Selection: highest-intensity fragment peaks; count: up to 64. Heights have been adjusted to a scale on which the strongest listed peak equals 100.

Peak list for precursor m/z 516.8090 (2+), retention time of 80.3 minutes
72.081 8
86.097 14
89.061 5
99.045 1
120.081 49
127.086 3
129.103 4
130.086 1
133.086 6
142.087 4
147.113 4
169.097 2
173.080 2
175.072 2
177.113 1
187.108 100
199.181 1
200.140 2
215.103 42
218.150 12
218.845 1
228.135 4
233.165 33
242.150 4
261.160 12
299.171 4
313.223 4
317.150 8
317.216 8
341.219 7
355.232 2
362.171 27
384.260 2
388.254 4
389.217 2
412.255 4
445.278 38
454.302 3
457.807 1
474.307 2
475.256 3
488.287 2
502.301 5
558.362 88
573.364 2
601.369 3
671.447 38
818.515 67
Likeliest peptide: DVFIIGAVAK (prob. 99%)
Elemental formula: C49H81N11O13
Error: +1.9 ppm
Order taken from the database: D1-V2
Peak labels: 72.081 [imm. V]; 86.097 [imm. L/I]; 120.081 [imm. F]; 129.103 [y(1)-H2O]; 130.086 [y(1)-NH3]; 147.113 [y(1)]; 187.108 [a(2)]; 200.140 [y(2)-H2O]; 215.103 [b(2)]; 218.150 [y(2)]; 228.135 [int(GAV)]; 233.165 [int(FI-CO)]; 242.150 [int(IGA)]; 261.160 [int(FI)]; 299.171 [int(GAVA)]; 317.216 [y(3)]; 341.219 [int(IGAV)]; 355.232 [int(IIGA)]; 362.171 [b(3)]; 388.254 [y(4)]; 445.278 [y(5)]; 475.256 [b(4)]; 558.362 [y(6)]; 671.447 [y(7)]; 818.515 [y(8)]

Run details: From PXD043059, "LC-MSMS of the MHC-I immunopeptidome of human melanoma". The origin of the sample is Homo sapiens. There was no protease digestion in this experiment. The experiment used orbitrap as its mass spectrometer.